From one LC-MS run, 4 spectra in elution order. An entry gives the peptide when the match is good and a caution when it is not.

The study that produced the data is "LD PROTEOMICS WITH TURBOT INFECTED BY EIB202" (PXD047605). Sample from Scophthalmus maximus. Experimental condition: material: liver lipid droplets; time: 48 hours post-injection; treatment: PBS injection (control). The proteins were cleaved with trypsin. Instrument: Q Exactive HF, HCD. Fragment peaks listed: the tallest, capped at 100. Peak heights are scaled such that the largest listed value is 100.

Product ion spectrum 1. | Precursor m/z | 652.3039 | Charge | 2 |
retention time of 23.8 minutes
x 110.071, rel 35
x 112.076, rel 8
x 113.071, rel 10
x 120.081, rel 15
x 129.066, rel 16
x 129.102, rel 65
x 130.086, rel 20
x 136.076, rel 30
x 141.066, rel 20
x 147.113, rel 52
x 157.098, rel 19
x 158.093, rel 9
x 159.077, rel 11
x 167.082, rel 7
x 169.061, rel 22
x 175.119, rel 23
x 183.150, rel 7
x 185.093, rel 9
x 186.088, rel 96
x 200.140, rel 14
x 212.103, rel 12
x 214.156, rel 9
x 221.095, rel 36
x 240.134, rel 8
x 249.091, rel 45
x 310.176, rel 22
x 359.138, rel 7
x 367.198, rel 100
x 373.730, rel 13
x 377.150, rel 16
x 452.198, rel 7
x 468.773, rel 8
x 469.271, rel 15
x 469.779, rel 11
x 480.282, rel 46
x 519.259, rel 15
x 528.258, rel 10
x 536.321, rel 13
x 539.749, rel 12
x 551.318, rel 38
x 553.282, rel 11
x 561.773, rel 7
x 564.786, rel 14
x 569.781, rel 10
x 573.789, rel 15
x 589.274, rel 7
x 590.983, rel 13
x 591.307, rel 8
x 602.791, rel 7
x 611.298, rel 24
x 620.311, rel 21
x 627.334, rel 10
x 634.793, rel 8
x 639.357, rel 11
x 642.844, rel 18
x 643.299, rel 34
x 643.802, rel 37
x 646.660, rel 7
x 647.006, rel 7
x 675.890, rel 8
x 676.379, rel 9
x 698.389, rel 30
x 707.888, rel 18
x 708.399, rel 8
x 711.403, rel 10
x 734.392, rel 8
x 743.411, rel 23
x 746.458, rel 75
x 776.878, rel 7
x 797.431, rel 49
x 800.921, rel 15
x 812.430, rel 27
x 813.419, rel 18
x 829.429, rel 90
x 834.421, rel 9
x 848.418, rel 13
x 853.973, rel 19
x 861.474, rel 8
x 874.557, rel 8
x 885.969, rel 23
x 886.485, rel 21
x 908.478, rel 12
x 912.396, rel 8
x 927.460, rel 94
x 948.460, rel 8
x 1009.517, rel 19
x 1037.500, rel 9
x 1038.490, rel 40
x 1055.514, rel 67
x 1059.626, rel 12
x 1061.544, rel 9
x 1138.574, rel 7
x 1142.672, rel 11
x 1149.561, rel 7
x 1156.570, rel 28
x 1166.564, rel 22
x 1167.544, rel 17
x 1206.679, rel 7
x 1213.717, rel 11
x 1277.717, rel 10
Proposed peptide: M(+15.99)TQN(+0.98)NFAIGYK
ID confidence: 65%
Other candidates: M(+15.99)TQNN(+0.98)FAIGYK - 35%
Same sequence; the site is what is uncertain.
Peak identities (top candidate): 120.081 (imm(F)), 129.102 (y1-H2O), 130.086 (y1-NH3), 136.076 (imm(Y)), 147.113 (y1), 185.093 (b2-CH4SO), 221.095 (a2), 249.091 (b2), 310.176 (y2), 359.138 (b3-H2O), 367.198 (y3), 377.150 (b3), 480.282 (y4), 528.258 (y9 2+), 551.318 (y5), 569.781 (y10-H2O 2+), 643.299 (parent-H2O 2+), 643.802 (parent-H2O 2+ M+1), 698.389 (y6), 812.430 (y7), 927.460 (y8), 1038.490 (y9-NH3), 1055.514 (y9), 1156.570 (y10)

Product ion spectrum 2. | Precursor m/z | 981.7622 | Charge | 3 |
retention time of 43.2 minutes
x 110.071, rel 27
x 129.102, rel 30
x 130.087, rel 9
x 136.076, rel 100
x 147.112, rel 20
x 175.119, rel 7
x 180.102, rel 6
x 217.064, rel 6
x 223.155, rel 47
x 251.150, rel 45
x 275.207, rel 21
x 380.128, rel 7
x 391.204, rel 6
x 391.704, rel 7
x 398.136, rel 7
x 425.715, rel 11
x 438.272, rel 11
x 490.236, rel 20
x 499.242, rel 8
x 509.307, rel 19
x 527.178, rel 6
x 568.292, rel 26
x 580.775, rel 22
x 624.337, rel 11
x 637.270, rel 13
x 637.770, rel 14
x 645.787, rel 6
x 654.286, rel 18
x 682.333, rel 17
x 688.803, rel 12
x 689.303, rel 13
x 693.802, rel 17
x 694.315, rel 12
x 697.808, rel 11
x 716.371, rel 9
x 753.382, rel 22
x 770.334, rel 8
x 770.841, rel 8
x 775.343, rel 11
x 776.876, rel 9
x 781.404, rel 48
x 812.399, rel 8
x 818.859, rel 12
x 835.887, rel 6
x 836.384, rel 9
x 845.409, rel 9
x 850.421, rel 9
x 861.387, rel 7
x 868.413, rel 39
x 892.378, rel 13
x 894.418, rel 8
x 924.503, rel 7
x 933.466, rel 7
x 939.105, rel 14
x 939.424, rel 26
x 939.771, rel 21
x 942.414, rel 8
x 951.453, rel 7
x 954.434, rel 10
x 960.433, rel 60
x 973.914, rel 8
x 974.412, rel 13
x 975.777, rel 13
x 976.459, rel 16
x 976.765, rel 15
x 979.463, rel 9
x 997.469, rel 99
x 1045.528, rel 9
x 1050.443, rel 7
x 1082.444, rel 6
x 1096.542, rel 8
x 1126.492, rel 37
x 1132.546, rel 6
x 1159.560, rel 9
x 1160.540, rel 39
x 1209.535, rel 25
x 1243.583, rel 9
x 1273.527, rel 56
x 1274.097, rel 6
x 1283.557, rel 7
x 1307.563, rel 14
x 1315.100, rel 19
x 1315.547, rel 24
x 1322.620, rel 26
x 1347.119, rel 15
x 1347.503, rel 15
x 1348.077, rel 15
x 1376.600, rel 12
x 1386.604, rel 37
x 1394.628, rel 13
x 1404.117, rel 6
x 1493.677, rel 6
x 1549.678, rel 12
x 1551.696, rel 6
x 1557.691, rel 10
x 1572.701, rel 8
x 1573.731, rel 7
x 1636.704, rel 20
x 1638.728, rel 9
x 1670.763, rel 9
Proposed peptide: HIM(+31.99)GINVSEYMSYLM(+15.99)EEDEDAYKK
ID confidence: 50%
Other candidates: HIMGINVSEYM(+31.99)SYLM(+15.99)EEDEDAYKK - 35%
Same sequence; the site is what is uncertain.
Peak identities (top candidate): 110.071 (imm(H)), 129.102 (y1-H2O), 130.087 (y1-NH3), 136.076 (imm(Y)), 147.112 (y1), 223.155 (a2), 251.150 (b2), 275.207 (y2), 438.272 (y3), 509.307 (y4), 624.337 (y5), 637.270 (y10 2+), 637.770 (y10 2+ M+1), 645.787 (b11-NH3 2+), 654.286 (b11 2+), 688.803 (b12-H2O 2+), 689.303 (b12-NH3 2+), 693.802 (y11 2+), 697.808 (b12 2+), 753.382 (y6), 770.334 (b13-H2O 2+), 770.841 (b13-NH3 2+), 775.343 (y12 2+), 818.859 (y13 2+), 835.887 (b14 2+), 836.384 (b14 2+ M+1), 868.413 (y7), 960.433 (parent-CH4SO 3+), 973.914 (b16 2+), 974.412 (b16 2+ M+1), 975.777 (parent-H2O 3+), 1126.492 (y9), 1209.535 (y10-CH4SO), 1273.527 (y10), 1307.563 (b11), 1322.620 (y11-CH4SO), 1376.600 (b12-H2O), 1386.604 (y11), 1394.628 (b12), 1549.678 (y12), 1557.691 (b13), 1572.701 (y13-CH4SO), 1636.704 (y13), 1670.763 (b14)

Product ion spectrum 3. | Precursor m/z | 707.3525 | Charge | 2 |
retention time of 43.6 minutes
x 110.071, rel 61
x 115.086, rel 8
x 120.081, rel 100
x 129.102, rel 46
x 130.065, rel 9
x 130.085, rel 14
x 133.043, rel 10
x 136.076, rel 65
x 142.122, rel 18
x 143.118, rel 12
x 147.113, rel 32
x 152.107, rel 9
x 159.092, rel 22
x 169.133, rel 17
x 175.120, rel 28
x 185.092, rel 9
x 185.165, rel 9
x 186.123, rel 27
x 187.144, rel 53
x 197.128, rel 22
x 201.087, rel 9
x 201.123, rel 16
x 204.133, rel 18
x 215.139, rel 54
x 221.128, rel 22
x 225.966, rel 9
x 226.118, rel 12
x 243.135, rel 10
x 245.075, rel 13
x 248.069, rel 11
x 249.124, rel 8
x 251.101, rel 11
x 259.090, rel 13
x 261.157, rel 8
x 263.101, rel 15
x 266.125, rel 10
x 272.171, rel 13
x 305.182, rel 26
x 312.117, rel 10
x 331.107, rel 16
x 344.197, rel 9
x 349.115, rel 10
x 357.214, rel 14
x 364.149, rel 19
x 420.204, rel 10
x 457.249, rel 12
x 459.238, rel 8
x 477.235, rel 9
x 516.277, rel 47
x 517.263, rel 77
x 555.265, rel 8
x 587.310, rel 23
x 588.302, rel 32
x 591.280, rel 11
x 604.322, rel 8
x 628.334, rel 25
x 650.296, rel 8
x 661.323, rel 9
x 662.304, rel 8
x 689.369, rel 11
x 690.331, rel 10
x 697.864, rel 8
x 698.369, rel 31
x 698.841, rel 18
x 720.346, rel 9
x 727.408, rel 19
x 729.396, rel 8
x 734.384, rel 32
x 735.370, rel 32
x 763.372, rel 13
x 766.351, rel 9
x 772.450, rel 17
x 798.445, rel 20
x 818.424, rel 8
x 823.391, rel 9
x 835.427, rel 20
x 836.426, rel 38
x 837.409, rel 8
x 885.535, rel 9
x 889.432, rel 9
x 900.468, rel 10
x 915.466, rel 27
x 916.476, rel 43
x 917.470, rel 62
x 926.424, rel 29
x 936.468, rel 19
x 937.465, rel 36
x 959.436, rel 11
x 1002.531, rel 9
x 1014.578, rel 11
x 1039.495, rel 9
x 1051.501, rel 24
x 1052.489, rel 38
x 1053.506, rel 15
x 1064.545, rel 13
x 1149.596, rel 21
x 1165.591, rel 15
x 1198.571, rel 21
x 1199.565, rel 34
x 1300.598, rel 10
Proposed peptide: LTFDTTFAPN(+0.98)TGK
ID confidence: 95%
Peak identities: 120.081 (imm(F)), 129.102 (y1-H2O), 130.085 (y1-NH3), 147.113 (y1), 186.123 (y2-H2O), 187.144 (a2), 197.128 (b2-H2O), 204.133 (y2), 215.139 (b2), 305.182 (y3), 344.197 (b3-H2O), 364.149 (internal TFD), 420.204 (y4), 477.235 (b4), 517.263 (y5), 588.302 (y6), 591.280 (y11-H2O 2+), 661.323 (b6-H2O), 698.841 (parent-NH3 2+), 735.370 (y7), 836.426 (y8), 937.465 (y9), 1052.489 (y10), 1199.565 (y11), 1300.598 (y12)

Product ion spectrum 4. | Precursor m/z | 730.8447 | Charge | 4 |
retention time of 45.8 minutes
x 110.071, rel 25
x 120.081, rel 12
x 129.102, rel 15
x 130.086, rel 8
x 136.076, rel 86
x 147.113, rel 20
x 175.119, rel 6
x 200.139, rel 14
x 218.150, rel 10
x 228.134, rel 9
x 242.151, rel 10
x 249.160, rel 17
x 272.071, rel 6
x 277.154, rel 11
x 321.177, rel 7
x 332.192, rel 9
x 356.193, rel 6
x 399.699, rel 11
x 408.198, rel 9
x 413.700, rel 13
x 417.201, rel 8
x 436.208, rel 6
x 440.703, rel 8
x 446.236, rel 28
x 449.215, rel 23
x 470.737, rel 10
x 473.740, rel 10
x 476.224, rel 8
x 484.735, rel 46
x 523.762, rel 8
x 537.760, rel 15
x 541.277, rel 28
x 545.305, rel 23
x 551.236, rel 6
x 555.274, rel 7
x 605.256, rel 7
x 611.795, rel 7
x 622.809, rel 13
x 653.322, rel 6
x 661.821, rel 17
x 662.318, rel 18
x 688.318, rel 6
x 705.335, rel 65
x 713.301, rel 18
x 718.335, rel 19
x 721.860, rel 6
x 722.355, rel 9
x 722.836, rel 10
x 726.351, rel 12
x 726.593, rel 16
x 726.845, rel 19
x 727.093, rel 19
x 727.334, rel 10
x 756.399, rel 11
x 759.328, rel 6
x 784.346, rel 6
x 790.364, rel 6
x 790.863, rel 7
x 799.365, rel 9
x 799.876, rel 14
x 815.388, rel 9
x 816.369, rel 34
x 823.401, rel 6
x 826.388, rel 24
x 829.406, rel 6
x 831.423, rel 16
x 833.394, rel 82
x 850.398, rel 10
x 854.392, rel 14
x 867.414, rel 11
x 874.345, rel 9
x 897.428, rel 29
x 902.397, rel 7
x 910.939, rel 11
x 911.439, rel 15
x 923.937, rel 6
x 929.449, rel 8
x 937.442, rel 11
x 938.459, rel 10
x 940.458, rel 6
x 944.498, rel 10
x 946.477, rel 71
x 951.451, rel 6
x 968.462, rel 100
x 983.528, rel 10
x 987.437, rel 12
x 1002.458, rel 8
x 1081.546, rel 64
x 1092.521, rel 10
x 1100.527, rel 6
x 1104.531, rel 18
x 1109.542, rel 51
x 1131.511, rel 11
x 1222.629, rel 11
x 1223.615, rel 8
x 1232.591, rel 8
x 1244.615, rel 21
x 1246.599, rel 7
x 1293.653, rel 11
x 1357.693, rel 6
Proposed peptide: RFEAVYGNHFTPC(+57.02)QLLLDHAN(+0.98)DSSK
ID confidence: 98%
Peak identities: 110.071 (imm(H)), 120.081 (imm(F)), 129.102 (y1-H2O), 130.086 (y1-NH3), 136.076 (imm(Y)), 147.113 (y1), 321.177 (y3), 436.208 (y4), 537.760 (b9 2+), 551.236 (y5), 661.821 (b11 2+), 662.318 (y12-H2O 2+), 726.351 (parent-H2O 4+), 726.593 (parent-NH3 4+), 726.845 (parent-NH3 4+ M+1), 727.093 (parent-NH3 4+ M+2), 759.328 (y7), 790.364 (b13 2+), 790.863 (y14-H2O 2+), 799.876 (y14 2+), 823.401 (b7), 850.398 (y15 2+), 854.392 (b14 2+), 867.414 (b22 3+), 874.345 (y8), 910.939 (b15 2+), 911.439 (b15 2+ M+1), 923.937 (y16 2+), 937.442 (b8), 987.437 (y9), 1081.546 (b18 2+), 1100.527 (y10)